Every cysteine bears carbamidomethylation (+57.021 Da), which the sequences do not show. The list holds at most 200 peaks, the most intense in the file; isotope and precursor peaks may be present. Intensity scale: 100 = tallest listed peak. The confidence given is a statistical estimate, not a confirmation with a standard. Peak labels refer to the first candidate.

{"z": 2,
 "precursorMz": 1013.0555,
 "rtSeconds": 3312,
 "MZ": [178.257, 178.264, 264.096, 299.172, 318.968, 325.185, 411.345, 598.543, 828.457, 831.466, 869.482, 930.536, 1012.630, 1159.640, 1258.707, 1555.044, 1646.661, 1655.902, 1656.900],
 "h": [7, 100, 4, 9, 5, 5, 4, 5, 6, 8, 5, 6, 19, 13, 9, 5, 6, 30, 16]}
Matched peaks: 831.466 (y7) | 930.536 (y8 +V) | 1159.640 (y10 +TQ) | 1258.707 (y11 +V) | 1655.902 (y15) | 828.457 (y15^2) | 299.172 (b4) | 1656.900 (y15 13C)
Assignment: AGVAAPATQVTQVTLQSVQR - fairly confident, 90%
Mods: none; Molecular formula: C86H149N27O29; Precursor mass error: -2.5 ppm; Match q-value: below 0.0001; Residues whose order the peaks leave open: A1-A4, P6-Q9, T11-Q12, T14-R20

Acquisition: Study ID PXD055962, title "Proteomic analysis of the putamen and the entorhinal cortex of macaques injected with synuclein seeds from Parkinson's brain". Experimental condition: organism: Papio (baboon). The proteins underwent trypsin digestion. Spectra were acquired by HCD fragmentation; the instrument was Orbitrap Fusion Lumos.